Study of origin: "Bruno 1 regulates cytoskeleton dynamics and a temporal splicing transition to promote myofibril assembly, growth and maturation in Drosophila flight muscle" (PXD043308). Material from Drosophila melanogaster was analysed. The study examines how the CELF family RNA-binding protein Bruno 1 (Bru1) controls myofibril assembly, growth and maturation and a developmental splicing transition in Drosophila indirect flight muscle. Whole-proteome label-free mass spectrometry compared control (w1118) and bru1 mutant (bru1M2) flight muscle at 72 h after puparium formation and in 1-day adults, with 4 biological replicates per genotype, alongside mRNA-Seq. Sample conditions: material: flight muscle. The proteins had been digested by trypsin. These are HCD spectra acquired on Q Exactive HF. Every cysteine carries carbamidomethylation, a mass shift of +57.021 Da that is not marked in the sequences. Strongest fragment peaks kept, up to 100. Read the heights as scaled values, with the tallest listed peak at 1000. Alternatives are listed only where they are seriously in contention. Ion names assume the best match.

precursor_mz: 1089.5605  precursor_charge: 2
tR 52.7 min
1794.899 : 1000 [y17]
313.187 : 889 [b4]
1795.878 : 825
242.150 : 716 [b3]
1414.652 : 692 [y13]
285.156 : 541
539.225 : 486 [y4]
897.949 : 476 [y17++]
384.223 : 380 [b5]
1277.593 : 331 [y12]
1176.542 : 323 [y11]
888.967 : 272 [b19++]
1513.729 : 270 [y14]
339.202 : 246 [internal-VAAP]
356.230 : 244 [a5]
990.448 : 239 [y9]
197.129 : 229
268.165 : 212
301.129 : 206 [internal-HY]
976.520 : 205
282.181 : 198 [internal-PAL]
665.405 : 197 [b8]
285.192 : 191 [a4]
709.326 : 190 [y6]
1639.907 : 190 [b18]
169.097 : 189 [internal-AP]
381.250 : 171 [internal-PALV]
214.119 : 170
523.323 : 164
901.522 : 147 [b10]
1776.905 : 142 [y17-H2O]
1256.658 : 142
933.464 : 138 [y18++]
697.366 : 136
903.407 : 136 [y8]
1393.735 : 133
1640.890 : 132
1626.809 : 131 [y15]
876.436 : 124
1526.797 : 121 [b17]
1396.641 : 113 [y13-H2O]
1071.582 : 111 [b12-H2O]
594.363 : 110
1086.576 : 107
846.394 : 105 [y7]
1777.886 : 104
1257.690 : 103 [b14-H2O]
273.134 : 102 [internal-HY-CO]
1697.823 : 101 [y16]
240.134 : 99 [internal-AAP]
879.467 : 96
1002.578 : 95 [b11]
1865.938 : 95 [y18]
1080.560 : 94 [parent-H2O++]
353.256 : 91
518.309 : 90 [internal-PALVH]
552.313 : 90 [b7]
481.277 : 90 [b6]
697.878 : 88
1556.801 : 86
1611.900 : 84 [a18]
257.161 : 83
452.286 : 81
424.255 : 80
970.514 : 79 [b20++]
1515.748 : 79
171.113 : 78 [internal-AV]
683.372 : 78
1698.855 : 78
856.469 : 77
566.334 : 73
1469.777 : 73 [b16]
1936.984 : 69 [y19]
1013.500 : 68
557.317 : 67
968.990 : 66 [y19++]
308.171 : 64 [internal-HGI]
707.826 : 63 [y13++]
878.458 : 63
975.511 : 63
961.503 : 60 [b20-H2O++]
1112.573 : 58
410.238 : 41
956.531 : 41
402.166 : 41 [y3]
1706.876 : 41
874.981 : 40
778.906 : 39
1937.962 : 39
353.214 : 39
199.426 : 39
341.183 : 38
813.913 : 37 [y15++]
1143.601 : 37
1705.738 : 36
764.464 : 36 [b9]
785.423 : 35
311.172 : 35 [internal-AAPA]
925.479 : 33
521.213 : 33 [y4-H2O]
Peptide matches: {"AAVAAPALVHTSVSGHGIHYGY": "confident"}
Formula: C99H148N28O28; Calculated mass: 2177.1018 Da; Share of listed intensity explained: 68%; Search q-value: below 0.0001; Observed mass: 2177.106 Da; Residues whose order the peaks leave open: A1-V3, S12-V13, G21-Y22